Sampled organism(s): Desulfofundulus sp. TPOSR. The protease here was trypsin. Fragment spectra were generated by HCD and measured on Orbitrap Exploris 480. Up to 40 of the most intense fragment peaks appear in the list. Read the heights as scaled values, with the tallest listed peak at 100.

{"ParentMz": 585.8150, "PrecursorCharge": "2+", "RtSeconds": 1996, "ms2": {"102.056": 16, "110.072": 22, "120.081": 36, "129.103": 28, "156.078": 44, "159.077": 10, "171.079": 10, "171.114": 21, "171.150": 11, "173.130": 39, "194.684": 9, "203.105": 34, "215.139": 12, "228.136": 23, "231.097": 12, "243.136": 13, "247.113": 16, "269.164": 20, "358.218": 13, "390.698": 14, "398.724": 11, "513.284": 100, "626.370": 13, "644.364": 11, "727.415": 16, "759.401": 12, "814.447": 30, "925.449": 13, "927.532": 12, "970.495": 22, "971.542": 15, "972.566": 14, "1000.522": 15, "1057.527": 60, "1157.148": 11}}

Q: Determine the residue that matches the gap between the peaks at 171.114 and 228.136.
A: The step is 57.022; glycine (G) has residue mass 57.021 and matches it.

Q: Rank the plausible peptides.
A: IGGESTLPFLH 0.99

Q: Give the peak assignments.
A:
y1	156.078
y2	269.164
y4	513.284
y5	626.370
y6	727.415
y7	814.447
y9	1000.522
y10	1057.527
b2	171.114
b3	228.136
y7-18(2+)	398.724
internal-TL	215.139
internal-LPF	358.218
immonium E	102.056
immonium H	110.072
immonium F	120.081

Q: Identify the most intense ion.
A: mz=513.284; ion=y4; description=the last 4 residues (PFLH), charge 1+

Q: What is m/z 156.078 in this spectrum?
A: The signal at m/z 156.078 is annotated y1: the last residue (H), charge 1+.